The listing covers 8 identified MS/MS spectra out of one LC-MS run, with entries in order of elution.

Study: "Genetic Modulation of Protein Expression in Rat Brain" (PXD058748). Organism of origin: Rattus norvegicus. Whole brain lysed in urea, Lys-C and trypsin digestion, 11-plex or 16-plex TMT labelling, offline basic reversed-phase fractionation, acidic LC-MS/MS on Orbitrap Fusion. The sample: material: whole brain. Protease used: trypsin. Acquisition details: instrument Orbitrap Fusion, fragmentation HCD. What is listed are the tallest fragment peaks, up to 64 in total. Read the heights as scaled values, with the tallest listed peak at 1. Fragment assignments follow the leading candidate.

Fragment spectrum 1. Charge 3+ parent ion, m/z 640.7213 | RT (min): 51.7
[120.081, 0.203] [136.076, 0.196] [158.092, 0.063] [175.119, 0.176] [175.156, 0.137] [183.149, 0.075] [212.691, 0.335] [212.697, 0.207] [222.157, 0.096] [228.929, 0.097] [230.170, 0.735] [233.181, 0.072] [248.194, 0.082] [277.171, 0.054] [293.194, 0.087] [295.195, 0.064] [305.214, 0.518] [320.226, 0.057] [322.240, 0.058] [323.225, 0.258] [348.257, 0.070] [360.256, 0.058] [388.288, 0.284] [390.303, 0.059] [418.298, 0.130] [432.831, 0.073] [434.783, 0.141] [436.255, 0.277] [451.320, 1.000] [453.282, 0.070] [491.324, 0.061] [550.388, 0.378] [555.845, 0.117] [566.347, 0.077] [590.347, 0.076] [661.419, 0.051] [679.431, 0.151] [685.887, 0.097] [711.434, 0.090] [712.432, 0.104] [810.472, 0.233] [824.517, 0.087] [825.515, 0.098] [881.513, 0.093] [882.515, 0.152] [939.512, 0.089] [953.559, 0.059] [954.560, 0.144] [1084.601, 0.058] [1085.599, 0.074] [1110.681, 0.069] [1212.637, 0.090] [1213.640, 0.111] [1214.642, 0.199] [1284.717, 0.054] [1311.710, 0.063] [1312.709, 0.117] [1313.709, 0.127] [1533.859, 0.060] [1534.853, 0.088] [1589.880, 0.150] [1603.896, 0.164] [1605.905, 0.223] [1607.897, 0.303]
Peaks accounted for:
451.32,y1 +K(tmtpro)
550.39,y2 +V
679.43,y3 +E
810.47,y4 +M
939.51,y5 +E
436.26,b1 +(tmtpro)-M
434.78,b2++ +K(tmtpro)
491.32,b3++ +L
1110.68,b4 +E
555.85,b4++
685.89,b6++ +ME
661.42,y3-H2O
305.21,tag ion
Proposed peptide: (tmtpro)-MK(tmtpro)LEMEVK(tmtpro)
Chance of being right: 99%
Share of listed intensity explained: 32%; Order not fixed by the main ion series: none

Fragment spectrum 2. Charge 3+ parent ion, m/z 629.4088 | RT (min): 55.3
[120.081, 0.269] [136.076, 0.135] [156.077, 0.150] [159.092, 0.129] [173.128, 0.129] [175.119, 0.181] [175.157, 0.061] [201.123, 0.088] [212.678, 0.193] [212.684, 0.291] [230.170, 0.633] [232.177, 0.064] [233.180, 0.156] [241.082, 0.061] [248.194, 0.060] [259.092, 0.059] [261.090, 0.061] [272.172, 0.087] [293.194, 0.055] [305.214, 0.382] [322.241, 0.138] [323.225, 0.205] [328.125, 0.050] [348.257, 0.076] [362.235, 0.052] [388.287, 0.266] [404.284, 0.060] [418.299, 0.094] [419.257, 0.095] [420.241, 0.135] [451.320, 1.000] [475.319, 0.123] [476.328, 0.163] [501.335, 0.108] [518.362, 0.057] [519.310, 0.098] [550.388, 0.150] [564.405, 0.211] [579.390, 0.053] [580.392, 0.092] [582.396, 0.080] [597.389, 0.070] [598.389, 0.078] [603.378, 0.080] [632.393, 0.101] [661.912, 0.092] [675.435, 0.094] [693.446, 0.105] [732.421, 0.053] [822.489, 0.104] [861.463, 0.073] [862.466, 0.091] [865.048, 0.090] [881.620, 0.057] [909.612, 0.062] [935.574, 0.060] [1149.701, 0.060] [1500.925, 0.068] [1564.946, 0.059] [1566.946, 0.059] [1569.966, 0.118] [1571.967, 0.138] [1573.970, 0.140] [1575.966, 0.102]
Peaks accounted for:
451.32,y1 +K(tmtpro)
564.41,y2 +L
693.45,y3 +E
822.49,y4 +E
935.57,y5 +I
1149.70,y7 +LT
476.33,b3++ +(tmtpro)-K(tmtpro)LT
597.39,b5++ +IE
661.91,b6++ +E
675.44,y3-H2O
305.21,tag ion
Proposed peptide: (tmtpro)-K(tmtpro)LTIEELK(tmtpro)
Chance of being right: 99%
Share of listed intensity explained: 28%; Protein match: Organic anion transporter 3 (Slc22a8, Q9R1U7); Protein positions: 291-298; Order not fixed by the main ion series: L2-T3

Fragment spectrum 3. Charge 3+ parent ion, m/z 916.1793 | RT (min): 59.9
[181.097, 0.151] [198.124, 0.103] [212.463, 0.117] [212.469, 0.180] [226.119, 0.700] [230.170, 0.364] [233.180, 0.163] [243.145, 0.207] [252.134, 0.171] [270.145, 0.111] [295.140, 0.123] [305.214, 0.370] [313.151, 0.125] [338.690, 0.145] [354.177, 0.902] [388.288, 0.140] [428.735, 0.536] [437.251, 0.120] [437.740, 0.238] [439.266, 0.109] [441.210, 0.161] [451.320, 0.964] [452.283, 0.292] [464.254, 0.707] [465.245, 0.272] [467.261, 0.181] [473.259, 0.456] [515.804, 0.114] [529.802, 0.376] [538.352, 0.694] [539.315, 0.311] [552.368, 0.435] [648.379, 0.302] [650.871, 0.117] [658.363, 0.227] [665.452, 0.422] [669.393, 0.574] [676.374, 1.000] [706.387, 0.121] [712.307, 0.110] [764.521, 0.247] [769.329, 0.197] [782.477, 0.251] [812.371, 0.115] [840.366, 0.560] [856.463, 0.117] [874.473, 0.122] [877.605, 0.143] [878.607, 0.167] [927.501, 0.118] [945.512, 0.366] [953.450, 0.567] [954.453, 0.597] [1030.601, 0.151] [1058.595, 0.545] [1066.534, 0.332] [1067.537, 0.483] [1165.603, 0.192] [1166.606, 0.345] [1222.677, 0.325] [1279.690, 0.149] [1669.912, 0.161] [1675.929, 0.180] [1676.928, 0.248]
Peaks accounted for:
451.32,y1 +K(tmtpro)
538.35,y2 +S
669.39,y3 +M
782.48,y4 +L
1222.68,y8
452.28,b1 +(tmtpro)-F
539.32,b2 +S
676.37,b3 +H
338.69,b3++
874.47,b5 +PT
437.74,b5++
945.51,b6 +A
473.26,b6++
1058.60,b7 +L
529.80,b7++
706.39,b10++ +PQQ
658.36,b3-H2O
856.46,b5-H2O
428.74,b5-H2O++
927.50,b6-H2O
464.25,b6-H2O++
648.38,a3
1030.60,a7
198.12,internal-PQ-CO
226.12,internal-PQ
252.13,internal-PTA-H2O
270.15,internal-PTA
295.14,internal-PSQ-H2O
313.15,internal-PSQ
354.18,internal-PQQ
441.21,internal-PSQQ
467.26,internal-LPQQ
305.21,tag ion
Proposed peptide: (tmtpro)-FSHPTALPQQIPSQQLMSK(tmtpro)
Chance of being right: 99%
Share of listed intensity explained: 61%; Order not fixed by the main ion series: P4-T5, P8-Q10, P12-Q15
Probable second peptide in the scan: (tmtpro)-C(cam)C(cam)SGAIIVLTK(tmtpro)/2 at m/z 915.53, with y2 552.37, y3 665.45, b3 712.31, y4 764.52, b4 769.33, b5 840.37, y5 877.61, b6 953.45, b7 1066.53, b8 1165.60

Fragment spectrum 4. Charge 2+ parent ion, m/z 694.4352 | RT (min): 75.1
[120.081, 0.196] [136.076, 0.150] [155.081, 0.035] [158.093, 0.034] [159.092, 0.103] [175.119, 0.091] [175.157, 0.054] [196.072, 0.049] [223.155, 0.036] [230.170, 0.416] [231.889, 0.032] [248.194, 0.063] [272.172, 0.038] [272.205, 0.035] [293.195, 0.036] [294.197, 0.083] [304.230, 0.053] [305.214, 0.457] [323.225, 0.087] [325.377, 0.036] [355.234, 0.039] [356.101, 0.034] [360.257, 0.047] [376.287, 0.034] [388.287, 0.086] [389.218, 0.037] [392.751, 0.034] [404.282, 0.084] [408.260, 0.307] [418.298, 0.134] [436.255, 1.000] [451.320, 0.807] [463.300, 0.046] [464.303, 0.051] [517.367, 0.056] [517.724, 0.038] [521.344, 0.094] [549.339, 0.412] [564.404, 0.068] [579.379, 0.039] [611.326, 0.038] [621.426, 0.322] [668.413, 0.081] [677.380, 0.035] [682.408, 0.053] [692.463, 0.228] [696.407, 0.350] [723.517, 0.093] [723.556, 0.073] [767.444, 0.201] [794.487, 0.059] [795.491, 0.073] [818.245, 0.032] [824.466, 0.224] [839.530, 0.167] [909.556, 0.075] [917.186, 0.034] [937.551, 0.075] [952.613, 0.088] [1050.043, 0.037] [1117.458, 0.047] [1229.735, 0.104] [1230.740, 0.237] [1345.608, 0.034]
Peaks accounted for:
451.32,y1 +K(tmtpro)
564.40,y2 +I
621.43,y3 +G
692.46,y4 +A
839.53,y5 +F
952.61,y6 +I
436.26,b1 +(tmtpro)-M
549.34,b2 +I
696.41,b3 +F
767.44,b4 +A
824.47,b5 +G
937.55,b6 +I
408.26,a1
521.34,a2
668.41,a3
909.56,a6
389.22,internal-IFAG
120.08,immonium F
305.21,tag ion
Proposed peptide: (tmtpro)-MIFAGIK(tmtpro)
Chance of being right: 99%
Share of listed intensity explained: 63%; Order not fixed by the main ion series: none

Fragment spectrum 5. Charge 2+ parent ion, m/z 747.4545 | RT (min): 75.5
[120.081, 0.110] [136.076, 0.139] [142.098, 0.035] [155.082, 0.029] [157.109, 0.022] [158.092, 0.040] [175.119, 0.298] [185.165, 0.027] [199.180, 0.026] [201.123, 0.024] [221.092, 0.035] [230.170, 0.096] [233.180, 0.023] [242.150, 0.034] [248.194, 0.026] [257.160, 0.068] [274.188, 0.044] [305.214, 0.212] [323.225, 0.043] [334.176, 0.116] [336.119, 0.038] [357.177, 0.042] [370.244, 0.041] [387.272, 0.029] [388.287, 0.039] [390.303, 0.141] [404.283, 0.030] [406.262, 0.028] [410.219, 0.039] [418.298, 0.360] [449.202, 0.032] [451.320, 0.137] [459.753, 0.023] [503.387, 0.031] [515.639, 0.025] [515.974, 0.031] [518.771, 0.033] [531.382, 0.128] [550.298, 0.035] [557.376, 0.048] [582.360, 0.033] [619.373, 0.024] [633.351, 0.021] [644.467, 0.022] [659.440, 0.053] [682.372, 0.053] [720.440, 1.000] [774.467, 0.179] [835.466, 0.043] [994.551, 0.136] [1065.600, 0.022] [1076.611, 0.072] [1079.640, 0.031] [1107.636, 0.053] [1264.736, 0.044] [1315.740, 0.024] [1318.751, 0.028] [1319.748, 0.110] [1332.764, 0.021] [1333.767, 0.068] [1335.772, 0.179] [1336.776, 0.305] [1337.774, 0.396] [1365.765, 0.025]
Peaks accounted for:
175.12,y1 +R
274.19,y2 +V
387.27,y3 +I
557.38,y5 +GL
720.44,y6 +Y
835.47,y7 +D
1076.61,y9 +LQ
418.30,b1 +(tmtpro)-L
531.38,b2 +L
659.44,b3 +Q
774.47,b4 +D
994.55,b6 +YG
1107.64,b7 +L
157.11,y1-H2O
158.09,y1-NH3
257.16,y2-NH3
370.24,y3-NH3
390.30,a1
503.39,a2
1079.64,a7
221.09,internal-YG
242.15,internal-LQ
334.18,internal-YGL
336.12,internal-DYG
357.18,internal-LQD
449.20,internal-DYGL
136.08,immonium Y
305.21,tag ion
Proposed peptide: (tmtpro)-LLQDYGLIVR
Chance of being right: 99%
Share of listed intensity explained: 61%; Protein match: Exonuclease 3'-5' domain-containing protein 2 (Exd2, B2GUW4); Protein positions: 202-211; Order not fixed by the main ion series: none

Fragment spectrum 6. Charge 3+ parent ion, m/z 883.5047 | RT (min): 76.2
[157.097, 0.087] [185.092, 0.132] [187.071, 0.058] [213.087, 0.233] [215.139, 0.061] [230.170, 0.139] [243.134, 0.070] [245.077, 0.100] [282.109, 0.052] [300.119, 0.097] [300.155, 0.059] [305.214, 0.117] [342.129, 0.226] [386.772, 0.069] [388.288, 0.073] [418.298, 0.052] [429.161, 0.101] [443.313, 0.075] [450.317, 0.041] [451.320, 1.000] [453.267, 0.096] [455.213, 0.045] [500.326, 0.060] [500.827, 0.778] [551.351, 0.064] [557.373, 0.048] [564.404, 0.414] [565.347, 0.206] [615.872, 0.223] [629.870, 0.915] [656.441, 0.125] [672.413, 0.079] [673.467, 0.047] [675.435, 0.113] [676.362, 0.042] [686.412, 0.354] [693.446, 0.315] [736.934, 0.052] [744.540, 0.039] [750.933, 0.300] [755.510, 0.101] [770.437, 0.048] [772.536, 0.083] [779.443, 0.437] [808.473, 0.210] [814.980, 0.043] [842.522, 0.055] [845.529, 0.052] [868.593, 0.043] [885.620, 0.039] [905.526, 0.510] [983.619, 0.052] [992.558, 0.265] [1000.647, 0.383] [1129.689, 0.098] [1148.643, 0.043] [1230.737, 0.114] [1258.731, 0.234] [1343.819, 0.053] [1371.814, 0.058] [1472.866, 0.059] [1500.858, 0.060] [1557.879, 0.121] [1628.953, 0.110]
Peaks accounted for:
451.32,y1 +K(tmtpro)
564.40,y2 +L
693.45,y3 +E
808.47,y4 +D
905.53,y5 +P
453.27,y5++
992.56,y6 +S
1148.64,y8 +GV
673.47,b3 +(tmtpro)-RLV
772.54,b4 +V
386.77,b4++
885.62,b5 +L
443.31,b5++
1000.65,b6 +D
500.83,b6++
1129.69,b7 +E
565.35,b7++
1258.73,b8 +E
629.87,b8++
1371.81,b9 +L
686.41,b9++
1500.86,b10 +E
750.93,b10++
1557.88,b11 +G
779.44,b11++
675.44,y3-H2O
557.37,b2-NH3
656.44,b3-NH3
755.51,b4-NH3
868.59,b5-NH3
983.62,b6-NH3
770.44,b11-H2O++
744.54,a4
1230.74,a8
1343.82,a9
1472.87,a10
157.10,internal-GV
185.09,internal-SP
187.07,internal-EG
213.09,internal-PD
215.14,internal-EL-CO
243.13,internal-EL
245.08,internal-DE
282.11,internal-SPD-H2O
300.12,internal-SPD
300.16,internal-LEG
342.13,internal-PDE
429.16,internal-SPDE
455.21,internal-PDEL
305.21,tag ion
Proposed peptide: (tmtpro)-RLVVLDEELEGVSPDELK(tmtpro)
Chance of being right: 99%
Share of listed intensity explained: 90%; Protein match: Glia maturation factor beta (Gmfb, Q63228); Protein positions: 41-58; Order not fixed by the main ion series: R1-V3

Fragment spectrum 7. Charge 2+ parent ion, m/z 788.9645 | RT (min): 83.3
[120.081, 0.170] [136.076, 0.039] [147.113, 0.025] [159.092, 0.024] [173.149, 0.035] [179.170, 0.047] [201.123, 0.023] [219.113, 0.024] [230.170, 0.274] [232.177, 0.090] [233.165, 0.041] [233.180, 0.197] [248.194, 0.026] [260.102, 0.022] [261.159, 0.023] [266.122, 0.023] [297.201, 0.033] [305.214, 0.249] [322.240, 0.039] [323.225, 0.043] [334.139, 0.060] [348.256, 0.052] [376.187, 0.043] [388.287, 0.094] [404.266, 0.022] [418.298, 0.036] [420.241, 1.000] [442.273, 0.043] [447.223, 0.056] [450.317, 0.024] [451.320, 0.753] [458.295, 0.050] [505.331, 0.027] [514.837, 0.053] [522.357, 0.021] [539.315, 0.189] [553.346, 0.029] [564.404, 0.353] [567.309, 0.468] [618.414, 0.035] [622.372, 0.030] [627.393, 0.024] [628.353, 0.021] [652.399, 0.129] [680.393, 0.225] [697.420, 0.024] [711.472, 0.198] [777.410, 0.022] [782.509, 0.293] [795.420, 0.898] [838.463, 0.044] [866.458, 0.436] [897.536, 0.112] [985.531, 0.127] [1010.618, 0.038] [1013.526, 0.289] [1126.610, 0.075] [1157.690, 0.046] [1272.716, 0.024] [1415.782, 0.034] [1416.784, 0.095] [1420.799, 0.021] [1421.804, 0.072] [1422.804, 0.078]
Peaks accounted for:
451.32,y1 +K(tmtpro)
564.40,y2 +L
711.47,y3 +F
782.51,y4 +A
897.54,y5 +D
1010.62,y6 +I
1157.69,y7 +F
420.24,b1 +(tmtpro)-D
567.31,b2 +F
680.39,b3 +I
795.42,b4 +D
866.46,b5 +A
1013.53,b6 +F
1126.61,b7 +L
777.41,b4-H2O
539.32,a2
652.40,a3
838.46,a5
985.53,a6
219.11,internal-AF
233.17,internal-FI-CO
261.16,internal-FI
334.14,internal-DAF
376.19,internal-FID
447.22,internal-FIDA
120.08,immonium F
305.21,tag ion
Proposed peptide: (tmtpro)-DFIDAFLK(tmtpro)
Chance of being right: 99%
Share of listed intensity explained: 77%; Order not fixed by the main ion series: none

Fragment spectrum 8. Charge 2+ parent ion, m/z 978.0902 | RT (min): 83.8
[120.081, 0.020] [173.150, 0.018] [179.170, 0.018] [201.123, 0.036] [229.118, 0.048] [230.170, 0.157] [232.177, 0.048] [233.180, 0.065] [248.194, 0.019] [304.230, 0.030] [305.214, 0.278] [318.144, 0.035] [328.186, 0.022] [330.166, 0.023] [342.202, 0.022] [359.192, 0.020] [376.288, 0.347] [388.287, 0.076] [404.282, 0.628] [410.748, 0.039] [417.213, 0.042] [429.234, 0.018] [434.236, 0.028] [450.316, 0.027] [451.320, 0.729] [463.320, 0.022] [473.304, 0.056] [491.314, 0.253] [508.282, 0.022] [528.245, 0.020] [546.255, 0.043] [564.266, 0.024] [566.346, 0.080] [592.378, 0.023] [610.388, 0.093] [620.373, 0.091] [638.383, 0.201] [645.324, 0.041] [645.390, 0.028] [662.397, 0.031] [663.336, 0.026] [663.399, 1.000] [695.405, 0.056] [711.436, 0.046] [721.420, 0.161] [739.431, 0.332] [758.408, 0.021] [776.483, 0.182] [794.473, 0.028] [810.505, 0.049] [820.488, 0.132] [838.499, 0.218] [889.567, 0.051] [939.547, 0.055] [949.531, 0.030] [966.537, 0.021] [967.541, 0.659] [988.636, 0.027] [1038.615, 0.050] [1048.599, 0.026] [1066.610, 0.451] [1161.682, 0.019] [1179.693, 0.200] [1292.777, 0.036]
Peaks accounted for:
451.32,y1 +K(tmtpro)
566.35,y2 +D
663.40,y3 +P
776.48,y4 +L
889.57,y5 +L
988.64,y6 +V
404.28,b1 +(tmtpro)-V
491.31,b2 +S
638.38,b3 +F
739.43,b4 +T
838.50,b5 +V
967.54,b6 +E
1066.61,b7 +V
1179.69,b8 +L
1292.78,b9 +L
645.39,y3-H2O
473.30,b2-H2O
620.37,b3-H2O
721.42,b4-H2O
820.49,b5-H2O
949.53,b6-H2O
1048.60,b7-H2O
1161.68,b8-H2O
376.29,a1
463.32,a2
610.39,a3
711.44,a4
810.51,a5
939.55,a6
1038.62,a7
201.12,internal-TV
229.12,internal-VE
328.19,internal-VEV
330.17,internal-TVE
342.20,internal-EVL
429.23,internal-TVEV
120.08,immonium F
305.21,tag ion
Proposed peptide: (tmtpro)-VSFTVEVLLPDK(tmtpro)
Chance of being right: 99%
Share of listed intensity explained: 87%; Protein match: SEC14-like protein 2 (Sec14l2, Q99MS0); Protein positions: 377-388; Order not fixed by the main ion series: none